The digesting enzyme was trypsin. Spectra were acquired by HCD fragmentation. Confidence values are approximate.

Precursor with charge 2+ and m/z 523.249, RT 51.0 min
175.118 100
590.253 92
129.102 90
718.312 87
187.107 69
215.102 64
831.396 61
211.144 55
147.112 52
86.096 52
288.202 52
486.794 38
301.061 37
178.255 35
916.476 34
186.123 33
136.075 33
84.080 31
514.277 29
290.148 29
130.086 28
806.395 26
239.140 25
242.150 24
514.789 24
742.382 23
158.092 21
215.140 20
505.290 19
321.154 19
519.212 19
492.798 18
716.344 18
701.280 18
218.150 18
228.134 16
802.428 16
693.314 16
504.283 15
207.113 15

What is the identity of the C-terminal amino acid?
Arginine [R].

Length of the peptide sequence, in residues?
The peptide is 9 residues long.

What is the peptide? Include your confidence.
DVIQANDDR (near certain, 99%)

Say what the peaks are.
86.10 imm L/I, 158.09 y1-17, 175.12 y1, 187.11 a2, 215.10 b2, 242.15 internal-IQ, 290.15 y2, 519.21 y4, 590.25 y5, 701.28 y6-17, 718.31 y6, 831.40 y7

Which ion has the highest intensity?
The ion y1 gives the peak at m/z 175.118; it corresponds to the last residue (R), charge 1+.

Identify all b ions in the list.
b2.